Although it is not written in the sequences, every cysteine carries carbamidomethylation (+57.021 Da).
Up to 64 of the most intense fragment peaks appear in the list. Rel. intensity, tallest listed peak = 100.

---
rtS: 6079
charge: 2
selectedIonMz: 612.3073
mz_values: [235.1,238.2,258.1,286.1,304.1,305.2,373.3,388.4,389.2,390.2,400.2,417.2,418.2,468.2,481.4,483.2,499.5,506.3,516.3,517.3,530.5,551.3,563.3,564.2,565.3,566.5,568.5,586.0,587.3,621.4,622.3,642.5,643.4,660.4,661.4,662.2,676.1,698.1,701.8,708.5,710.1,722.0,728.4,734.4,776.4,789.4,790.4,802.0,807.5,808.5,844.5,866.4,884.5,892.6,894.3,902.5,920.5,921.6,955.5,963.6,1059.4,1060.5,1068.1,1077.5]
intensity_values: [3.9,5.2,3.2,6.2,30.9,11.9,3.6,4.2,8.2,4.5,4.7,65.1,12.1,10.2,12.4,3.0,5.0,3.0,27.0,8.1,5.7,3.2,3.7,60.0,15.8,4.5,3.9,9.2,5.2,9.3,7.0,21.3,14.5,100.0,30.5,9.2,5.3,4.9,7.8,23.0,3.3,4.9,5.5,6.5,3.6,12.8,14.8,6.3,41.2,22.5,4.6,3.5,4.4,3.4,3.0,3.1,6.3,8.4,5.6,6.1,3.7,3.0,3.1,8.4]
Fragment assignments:
y5	516.3
y7	660.4
y8	807.5
y9	920.5
b2	304.1
b3	417.2
b4	564.2
b5	621.4
b10	1077.5
y8-H2O	789.4
y8-NH3	790.4
y9-H2O	902.5
b2-H2O	286.1
b3-NH3	400.2
b10-H2O	1059.4
a3	389.2
b3 isotope	418.2
y5 isotope	517.3
b4 isotope	565.3
y7 isotope	661.4
y8 isotope	808.5
What it could be:
1. [+27.9949]-FQLFGSPSGQK	90%
Chemical formula: C56H82N14O17 | Theoretical neutral mass: 1222.5982 Da | Error: +1.5 ppm | Matched intensity: 64% | From protein: Lactotransferrin (LTF, P02788) | Location: 305-315 | Observed mass: 1222.600 Da | Stretches of unproven order: F1-Q2, P7-Q10

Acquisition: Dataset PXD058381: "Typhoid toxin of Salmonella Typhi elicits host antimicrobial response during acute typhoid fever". organism=Homo sapiens. Plasma proteomics of human participants challenged with wild-type toxigenic or toxin-negative Salmonella Typhi, compared with uninfected baseline samples. The study asks which host proteins are released in response to typhoid toxin during bacteraemia. Sample conditions: material: blood plasma, immunodepleted of 14 abundant proteins. Enzyme: trypsin. Instrument used: LTQ Orbitrap Elite. Fragmentation used: CID. Expect fragment mass errors of up to 0.5 m/z.